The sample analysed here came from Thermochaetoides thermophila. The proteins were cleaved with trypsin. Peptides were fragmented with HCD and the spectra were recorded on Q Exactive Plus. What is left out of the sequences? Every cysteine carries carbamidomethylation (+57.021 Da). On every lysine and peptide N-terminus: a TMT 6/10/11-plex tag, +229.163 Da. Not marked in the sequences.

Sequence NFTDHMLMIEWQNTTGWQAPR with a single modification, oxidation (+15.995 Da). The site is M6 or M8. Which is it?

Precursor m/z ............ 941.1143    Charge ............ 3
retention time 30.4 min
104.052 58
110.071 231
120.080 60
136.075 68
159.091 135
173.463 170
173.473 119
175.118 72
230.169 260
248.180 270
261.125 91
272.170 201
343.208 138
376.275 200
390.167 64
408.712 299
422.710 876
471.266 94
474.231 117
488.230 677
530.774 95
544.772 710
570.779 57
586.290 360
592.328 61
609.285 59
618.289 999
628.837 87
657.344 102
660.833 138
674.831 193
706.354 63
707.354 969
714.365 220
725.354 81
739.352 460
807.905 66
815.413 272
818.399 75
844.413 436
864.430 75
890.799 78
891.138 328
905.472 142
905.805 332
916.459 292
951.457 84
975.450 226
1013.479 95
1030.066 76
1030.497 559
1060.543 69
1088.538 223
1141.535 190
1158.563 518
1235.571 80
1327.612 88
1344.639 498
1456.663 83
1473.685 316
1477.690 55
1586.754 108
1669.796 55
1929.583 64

b6++ at 488.230, b7++ at 544.772 and b6+ at 975.450: consistent with M8, not with M6. The site of modification is M8; the peptide is NFTDHMLM(ox)IEWQNTTGWQAPR.

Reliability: 99%
Identified fragments: 175.118 y1+, 272.170 y2+, 343.208 y3+, 471.266 y4+, 657.344 y5+, 714.365 y6+, 815.413 y7+, 916.459 y8+, 1030.497 y9+, 1158.563 y10+, 1344.639 y11+, 1473.685 y12+, 1586.754 y13+, 592.328 b3+, 707.354 b4+, 844.413 b5+, 422.710 b5++, 975.450 b6+, 488.230 b6++, 1088.538 b7+, 544.772 b7++, 1235.571 b8+, 618.289 b8++, 674.831 b9++, 1477.690 b10+, 739.352 b10++, 1013.479 y9-NH3+, 1141.535 y10-NH3+, 570.779 y10-H2O++, 1327.612 y11-NH3+, 1456.663 y12-NH3+, 1669.796 y14-CH4SO+, 609.285 b8-H2O++, 1060.543 a7+, 261.125 internal LM(ox), 390.167 internal M(ox)IE, 104.052 immonium M, 110.071 immonium H, 120.080 immonium F, 159.091 immonium W, 230.169 cleaved tag